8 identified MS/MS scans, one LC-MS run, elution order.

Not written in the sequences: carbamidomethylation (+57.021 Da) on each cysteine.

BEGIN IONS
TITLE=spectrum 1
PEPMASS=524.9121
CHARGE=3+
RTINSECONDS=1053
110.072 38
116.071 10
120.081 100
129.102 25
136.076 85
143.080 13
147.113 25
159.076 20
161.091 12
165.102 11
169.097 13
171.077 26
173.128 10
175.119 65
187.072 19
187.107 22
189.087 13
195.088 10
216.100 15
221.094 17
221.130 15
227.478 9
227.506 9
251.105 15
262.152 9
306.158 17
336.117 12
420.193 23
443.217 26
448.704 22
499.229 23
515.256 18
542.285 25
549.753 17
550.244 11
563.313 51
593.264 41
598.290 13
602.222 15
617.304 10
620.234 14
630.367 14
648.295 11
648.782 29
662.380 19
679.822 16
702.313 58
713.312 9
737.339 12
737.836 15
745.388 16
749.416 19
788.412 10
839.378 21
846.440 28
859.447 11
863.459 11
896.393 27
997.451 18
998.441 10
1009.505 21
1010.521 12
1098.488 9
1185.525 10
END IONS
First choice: VDYGEYTDKNNVR
Match probability: 0.99
PTMs: none
Formula: C67H101N19O25
Theoretical neutral mass: 1571.7216 Da
Precursor neutral mass: 1571.714 Da
Order not shown by the fragments: G4-E5, K9-N10, N11-V12
Fragment ions: {"Y immonium": 136.08, "y1+": 175.12, "b10++": 593.26, "y7+": 846.44, "a2+": 187.11, "y8+": 1009.51, "y6+": 745.39, "y11++": 679.82, "y12++ iso1": 737.84, "y5+": 630.37, "y10++": 598.29, "int(DYG)": 336.12, "y12++": 737.34, "b10+": 1185.53}

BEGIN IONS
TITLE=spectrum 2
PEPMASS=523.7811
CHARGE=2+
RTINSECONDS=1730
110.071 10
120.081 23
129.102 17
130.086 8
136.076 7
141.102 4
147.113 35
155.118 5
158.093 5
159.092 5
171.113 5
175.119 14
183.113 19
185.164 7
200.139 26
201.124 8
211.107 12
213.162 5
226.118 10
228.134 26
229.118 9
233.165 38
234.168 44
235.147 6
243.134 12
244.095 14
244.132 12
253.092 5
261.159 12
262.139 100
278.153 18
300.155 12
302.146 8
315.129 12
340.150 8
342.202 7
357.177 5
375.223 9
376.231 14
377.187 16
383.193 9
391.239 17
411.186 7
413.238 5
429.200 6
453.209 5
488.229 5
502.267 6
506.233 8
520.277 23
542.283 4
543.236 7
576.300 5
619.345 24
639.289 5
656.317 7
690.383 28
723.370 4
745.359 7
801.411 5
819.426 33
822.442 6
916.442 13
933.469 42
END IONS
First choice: INEAVELMK
Match probability: 0.99
PTMs: none
Formula: C45H79N11O15S
Theoretical neutral mass: 1045.5478 Da
Precursor neutral mass: 1045.548 Da
Order not shown by the fragments: none
Fragment ions: {"y8+": 933.47, "y1+": 147.11, "y7+": 819.43, "y6+": 690.38, "a2+": 200.14, "b2+": 228.13, "y5+": 619.35, "y4+": 520.28, "y2+": 278.15, "y3+": 391.24, "y1-H2O+": 129.10, "y8-NH3+": 916.44, "b2-NH3+": 211.11, "int(EAV)": 300.16, "int(NEA)": 315.13, "b3-NH3+": 340.15, "y1-NH3+": 130.09, "b6+": 656.32, "b4-NH3+": 411.19, "int(VEL)": 342.20, "y4-H2O+": 502.27, "int(EAVE)": 429.20, "int(AVEL)": 413.24, "y7-H2O+": 801.41, "b6-NH3+": 639.29, "b3+": 357.18}

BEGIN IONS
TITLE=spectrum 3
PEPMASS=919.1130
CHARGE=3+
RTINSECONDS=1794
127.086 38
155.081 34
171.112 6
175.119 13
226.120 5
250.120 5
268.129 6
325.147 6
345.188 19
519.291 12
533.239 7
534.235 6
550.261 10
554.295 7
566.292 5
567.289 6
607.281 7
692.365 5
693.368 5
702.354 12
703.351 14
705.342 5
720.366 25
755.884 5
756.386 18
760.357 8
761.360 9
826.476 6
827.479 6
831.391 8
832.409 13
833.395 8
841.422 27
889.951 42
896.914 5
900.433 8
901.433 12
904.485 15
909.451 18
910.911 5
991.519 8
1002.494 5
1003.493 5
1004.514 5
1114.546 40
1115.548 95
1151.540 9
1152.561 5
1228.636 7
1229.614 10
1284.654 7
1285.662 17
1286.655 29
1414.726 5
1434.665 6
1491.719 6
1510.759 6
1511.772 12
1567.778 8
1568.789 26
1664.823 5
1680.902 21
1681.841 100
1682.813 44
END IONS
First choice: AVVTVHVKDQDEGPECSPEVQYIR
Match probability: 0.90
PTMs: only the fixed ones
Formula: C118H187N33O41S
Theoretical neutral mass: 2754.3283 Da
Precursor neutral mass: 2754.317 Da
Order not shown by the fragments: A1-V2, V3-E12, G13-E15, P18-I23
Fragment ions: {"y7+": 904.49, "y1+": 175.12, "y9+": 1151.54, "y8+": 991.52, "b2+": 171.11, "y12+": 1434.67}

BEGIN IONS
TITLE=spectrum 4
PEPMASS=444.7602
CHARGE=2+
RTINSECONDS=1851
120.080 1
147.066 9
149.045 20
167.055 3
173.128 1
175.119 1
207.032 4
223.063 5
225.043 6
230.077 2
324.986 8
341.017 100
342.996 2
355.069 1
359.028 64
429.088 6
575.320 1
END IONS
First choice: LSLVDVSR
Match probability: 0.90
PTMs: none
Formula: C38H69N11O13
Theoretical neutral mass: 887.5076 Da
Precursor neutral mass: 887.506 Da
Order not shown by the fragments: L1-L3, V4-S7
Fragment ions: {"a2+": 173.13, "y1+": 175.12, "y5+": 575.32}

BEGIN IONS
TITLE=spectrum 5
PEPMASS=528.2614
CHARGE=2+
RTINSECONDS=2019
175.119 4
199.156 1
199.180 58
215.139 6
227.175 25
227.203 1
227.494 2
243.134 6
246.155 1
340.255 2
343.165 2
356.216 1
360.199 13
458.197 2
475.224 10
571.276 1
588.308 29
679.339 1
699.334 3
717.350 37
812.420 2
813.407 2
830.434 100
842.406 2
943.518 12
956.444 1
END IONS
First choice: VNYEEFVR
Match probability: 0.90
PTMs: none
Formula: C48H70N12O15
Theoretical neutral mass: 1054.5084 Da
Precursor neutral mass: 1054.508 Da
Order not shown by the fragments: E4-V7
Fragment ions: {"y1+": 175.12, "y6+": 842.41, "y7+": 956.44, "y5+": 679.34}
Another precursor seems to contribute: IILEIDNAR (2+), giving b2+ 227.18, y2+ 246.16, y3+ 360.20, y4+ 475.22, y5+ 588.31, y6+ 717.35, y7+ 830.43, y8+ 943.52

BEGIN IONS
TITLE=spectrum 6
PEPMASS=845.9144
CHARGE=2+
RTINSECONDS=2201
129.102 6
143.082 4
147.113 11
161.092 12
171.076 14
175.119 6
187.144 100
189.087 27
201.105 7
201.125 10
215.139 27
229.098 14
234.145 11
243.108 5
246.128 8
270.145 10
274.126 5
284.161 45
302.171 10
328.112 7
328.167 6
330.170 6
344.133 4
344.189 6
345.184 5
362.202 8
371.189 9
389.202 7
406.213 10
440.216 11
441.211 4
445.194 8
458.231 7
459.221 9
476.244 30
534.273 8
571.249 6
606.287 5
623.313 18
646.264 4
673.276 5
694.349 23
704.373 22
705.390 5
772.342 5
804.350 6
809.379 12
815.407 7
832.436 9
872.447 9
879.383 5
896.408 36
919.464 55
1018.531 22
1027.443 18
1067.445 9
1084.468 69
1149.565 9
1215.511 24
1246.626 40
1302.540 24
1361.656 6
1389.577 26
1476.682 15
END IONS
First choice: TIDDPMVSQGLQCVK
Match probability: 0.99
PTMs: only the fixed ones
Formula: C70H119N19O25S2
Theoretical neutral mass: 1689.8066 Da
Precursor neutral mass: 1689.814 Da
Order not shown by the fragments: T1-I2, G10-L11, C13-V14
Fragment ions: {"a2+": 187.14, "y8+": 919.46, "y11+": 1246.63, "b2+": 215.14, "y6+": 704.37, "y9+": 1018.53, "b10-NH3+": 1027.44, "y13+": 1476.68, "int(PM)": 229.10, "y1+": 147.11, "y3+": 406.21, "a3+": 302.17, "y10+": 1149.57, "y7+": 832.44, "b4+": 445.19, "y4+": 534.27, "int(PM-CO)": 201.11, "y7-NH3+": 815.41, "int(DDP)": 328.11, "y12+": 1361.66, "int(PMV)": 328.17, "b3+": 330.17, "y1-H2O+": 129.10, "b7+": 772.34, "b6+": 673.28}
Another precursor seems to contribute: STLSSMGMSDAFNQSK (2+), giving b2+ 189.09, y2+ 234.15, y3+ 362.20, b4+ 389.20, y4+ 476.24, y5+ 623.31, y6+ 694.35, y7+ 809.38, y8+ 896.41, y10+ 1084.47, y11+ 1215.51, y12+ 1302.54, y13+ 1389.58

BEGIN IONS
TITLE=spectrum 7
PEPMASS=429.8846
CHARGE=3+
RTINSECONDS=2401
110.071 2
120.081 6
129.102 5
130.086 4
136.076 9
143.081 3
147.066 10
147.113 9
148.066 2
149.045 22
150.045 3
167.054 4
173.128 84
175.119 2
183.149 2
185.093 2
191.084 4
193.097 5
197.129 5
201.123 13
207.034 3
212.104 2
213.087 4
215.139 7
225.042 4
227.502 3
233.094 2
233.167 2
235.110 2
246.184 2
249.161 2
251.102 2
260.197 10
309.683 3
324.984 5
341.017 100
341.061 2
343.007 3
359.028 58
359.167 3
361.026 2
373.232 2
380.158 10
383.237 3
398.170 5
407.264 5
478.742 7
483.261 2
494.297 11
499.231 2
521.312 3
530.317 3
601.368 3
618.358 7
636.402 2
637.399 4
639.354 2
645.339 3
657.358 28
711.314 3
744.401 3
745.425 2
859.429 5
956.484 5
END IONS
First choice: LSMPDVDFHVK
Match probability: 0.99
PTMs: none
Formula: C58H90N14O17S
Theoretical neutral mass: 1286.6329 Da
Precursor neutral mass: 1286.632 Da
Order not shown by the fragments: L1-S2
Fragment ions: {"a2+": 173.13, "b2+": 201.12, "y1+": 147.11, "y8++": 478.74, "F immonium": 120.08, "y7+": 859.43, "y1-H2O+": 129.10, "y8+": 956.48, "y1-NH3+": 130.09, "int(PDVDFH)": 711.31, "y5+": 645.34, "y6+": 744.40, "y4+": 530.32, "y3+": 383.24, "H immonium": 110.07, "int(VDFH)": 499.23, "y2+": 246.18}

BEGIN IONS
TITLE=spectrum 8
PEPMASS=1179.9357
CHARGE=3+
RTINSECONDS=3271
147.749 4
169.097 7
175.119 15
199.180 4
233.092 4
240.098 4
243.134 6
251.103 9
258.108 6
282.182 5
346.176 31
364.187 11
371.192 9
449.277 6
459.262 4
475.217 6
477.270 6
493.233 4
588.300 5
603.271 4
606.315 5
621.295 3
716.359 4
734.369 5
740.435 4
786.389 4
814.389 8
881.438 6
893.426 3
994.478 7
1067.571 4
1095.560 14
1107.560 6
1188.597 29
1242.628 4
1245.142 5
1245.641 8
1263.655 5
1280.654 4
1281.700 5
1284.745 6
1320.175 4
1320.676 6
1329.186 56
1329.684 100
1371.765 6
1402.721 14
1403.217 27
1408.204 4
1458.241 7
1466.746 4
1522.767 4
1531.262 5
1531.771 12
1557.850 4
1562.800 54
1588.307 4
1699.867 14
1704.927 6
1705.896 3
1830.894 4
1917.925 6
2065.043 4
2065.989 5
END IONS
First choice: YSIIEQFPALPTLFSMHPTTGVITTSSSKLDR
Match probability: 0.90
PTMs: none
Formula: C160H253N39O49S
Theoretical neutral mass: 3536.8225 Da
Precursor neutral mass: 3536.785 Da
Order not shown by the fragments: Y1-S2, P11-L13, P18-D31
Fragment ions: {"y25++ iso1": 1329.68, "y25++": 1329.19, "y15+": 1562.80, "b3-H2O+": 346.18, "y22++": 1188.60, "y26++ iso1": 1403.22, "y1+": 175.12, "y26++": 1402.72, "y16+": 1699.87, "y28++ iso1": 1531.77, "b3+": 364.19, "b2+": 251.10, "int(IEQ)": 371.19, "y23++ iso1": 1245.64, "y27-NH3++": 1458.24, "int(PA)": 169.10, "int(EQ)": 258.11, "y25-NH3++": 1320.68, "int(IE)": 243.13, "b4+": 477.27, "b7+": 881.44, "y18+": 1917.93, "b5+": 606.32, "b23-H2O++": 1263.66, "int(PAL)": 282.18, "y28++": 1531.26, "b6+": 734.37, "y23++": 1245.14, "b5-H2O+": 588.30, "y27++": 1466.75, "y28-NH3++": 1522.77, "b26-H2O++": 1408.20, "b11-NH3+": 1242.63, "y19+": 2065.04, "b4-H2O+": 459.26, "y17+": 1830.89, "int(EQ-H2O)": 240.10, "b2-H2O+": 233.09, "y24++": 1280.65, "y25-H2O++": 1320.18, "b6-H2O+": 716.36}

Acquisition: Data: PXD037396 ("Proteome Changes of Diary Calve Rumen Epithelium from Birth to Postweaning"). The sample was sourced from Bos taurus. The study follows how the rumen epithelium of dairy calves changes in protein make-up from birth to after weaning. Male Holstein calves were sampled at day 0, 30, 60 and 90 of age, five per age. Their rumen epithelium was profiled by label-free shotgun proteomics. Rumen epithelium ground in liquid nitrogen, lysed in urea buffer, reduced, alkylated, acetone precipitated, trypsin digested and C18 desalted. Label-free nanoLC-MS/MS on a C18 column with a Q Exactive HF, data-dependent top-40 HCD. Sample details: strain: Holstein; material: rumen epithelium. Digestion of the proteins employed trypsin. The spectra come from Q Exactive HF, and fragmentation was by HCD.